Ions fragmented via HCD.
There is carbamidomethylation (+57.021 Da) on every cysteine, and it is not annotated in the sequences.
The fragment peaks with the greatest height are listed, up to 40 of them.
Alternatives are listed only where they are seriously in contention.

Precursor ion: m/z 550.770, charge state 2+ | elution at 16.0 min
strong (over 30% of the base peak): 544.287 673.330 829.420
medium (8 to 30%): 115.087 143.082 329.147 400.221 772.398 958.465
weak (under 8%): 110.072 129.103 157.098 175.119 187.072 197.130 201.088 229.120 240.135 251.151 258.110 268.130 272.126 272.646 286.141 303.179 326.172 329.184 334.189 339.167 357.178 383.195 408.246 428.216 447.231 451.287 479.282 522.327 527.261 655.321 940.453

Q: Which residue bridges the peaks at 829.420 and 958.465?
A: The interval measures 129.045 and matches glutamate (E), residue mass 129.043.

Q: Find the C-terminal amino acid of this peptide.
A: Arginine (R)

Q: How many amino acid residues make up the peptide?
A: A total of 11 residues.

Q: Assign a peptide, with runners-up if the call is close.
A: AAEGVEPGSQR (90%)

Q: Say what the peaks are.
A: a2 at 115.087; internal-GV-CO at 129.103; b2 at 143.082; internal-GV at 157.098; y1 at 175.119; internal-EG at 187.072; internal-AE at 201.088; internal-VE at 229.120; internal-AEG at 258.110; internal-EGV-H2O at 268.130; b3 at 272.126; y5++ at 272.646; internal-EGV at 286.141; y2 at 303.179; internal-VEP at 326.172; b4 at 329.147; internal-AEGV at 357.178; internal-GVEP at 383.195; a5 at 400.221; b5 at 428.216; y4 at 447.231; y5-NH3 at 527.261; y5 at 544.287; y6-H2O at 655.321; y6 at 673.330; y7 at 772.398; y8 at 829.420; y9-H2O at 940.453; y9 at 958.465

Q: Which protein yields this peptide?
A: Ubiquitin domain-containing protein 2 (UBTD2, Q8WUN7), residues 183 to 193.